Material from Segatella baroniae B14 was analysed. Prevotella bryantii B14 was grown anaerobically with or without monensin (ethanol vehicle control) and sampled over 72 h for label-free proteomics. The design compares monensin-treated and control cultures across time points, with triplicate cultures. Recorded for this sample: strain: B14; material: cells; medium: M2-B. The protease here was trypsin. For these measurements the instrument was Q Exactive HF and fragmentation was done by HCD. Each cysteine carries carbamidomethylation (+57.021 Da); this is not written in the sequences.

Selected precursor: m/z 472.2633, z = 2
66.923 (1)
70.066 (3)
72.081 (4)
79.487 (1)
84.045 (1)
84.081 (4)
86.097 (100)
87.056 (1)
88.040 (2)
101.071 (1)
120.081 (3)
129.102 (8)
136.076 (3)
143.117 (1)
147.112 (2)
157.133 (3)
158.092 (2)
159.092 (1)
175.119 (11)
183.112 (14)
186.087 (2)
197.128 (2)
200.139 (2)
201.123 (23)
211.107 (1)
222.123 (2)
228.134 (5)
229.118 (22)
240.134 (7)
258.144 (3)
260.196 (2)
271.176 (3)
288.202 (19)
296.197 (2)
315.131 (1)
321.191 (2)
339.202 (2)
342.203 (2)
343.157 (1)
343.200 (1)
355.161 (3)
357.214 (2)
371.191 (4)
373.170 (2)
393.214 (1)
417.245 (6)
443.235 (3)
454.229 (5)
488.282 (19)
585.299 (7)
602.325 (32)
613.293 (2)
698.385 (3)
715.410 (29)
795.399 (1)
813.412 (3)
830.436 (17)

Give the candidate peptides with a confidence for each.
LDLNAELR [99%]

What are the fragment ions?
86.097 is imm L/I, 602.325 is y5, 715.410 is y6, 201.123 is a2, 229.118 is b2, 288.202 is y2, 488.282 is y4, 830.436 is y7, 175.119 is y1, 585.299 is y5-NH3, 417.245 is y3, 228.134 is internal LN, 271.176 is y2-NH3, 813.412 is y7-NH3, 698.385 is y6-NH3, 200.139 is internal LN-CO, 158.092 is y1-NH3, 342.203 is b3, 88.040 is imm D, 186.087 is internal NA, 84.045 is imm E-H2O, 211.107 is b2-H2O, 87.056 is imm N, 315.131 is internal NAE

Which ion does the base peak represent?
The m/z 86.097 peak is imm L/I, meaning the immonium ion of leucine or isoleucine.